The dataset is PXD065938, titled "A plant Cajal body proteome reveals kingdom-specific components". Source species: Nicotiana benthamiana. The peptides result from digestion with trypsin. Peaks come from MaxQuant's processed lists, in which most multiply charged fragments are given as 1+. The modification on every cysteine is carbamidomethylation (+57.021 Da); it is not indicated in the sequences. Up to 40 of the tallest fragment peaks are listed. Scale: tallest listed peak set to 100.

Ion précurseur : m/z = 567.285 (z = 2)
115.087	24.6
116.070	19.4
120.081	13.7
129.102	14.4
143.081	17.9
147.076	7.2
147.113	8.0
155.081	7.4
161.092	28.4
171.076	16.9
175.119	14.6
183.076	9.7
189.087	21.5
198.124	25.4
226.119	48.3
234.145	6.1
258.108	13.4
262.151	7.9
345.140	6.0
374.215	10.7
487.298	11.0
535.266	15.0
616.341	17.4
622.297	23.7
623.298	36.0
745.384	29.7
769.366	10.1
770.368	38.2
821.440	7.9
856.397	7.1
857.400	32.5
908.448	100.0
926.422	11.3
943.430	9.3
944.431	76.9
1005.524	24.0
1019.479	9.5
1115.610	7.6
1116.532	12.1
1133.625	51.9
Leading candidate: (+26)-AQYEEIAQR [85%]; else anything else [15%]
PTMs: an acetaldehyde adduct on the N-terminus | Intensity explained: 31% | Backbone bonds with an ion: 6 of 8 | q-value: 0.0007
Assignments: 175.12 y1; 198.12 a2; 226.12 b2; 374.22 y3; 487.30 y4; 616.34 y5; 745.38 y6; 908.45 y7; 1019.48 y8-NH3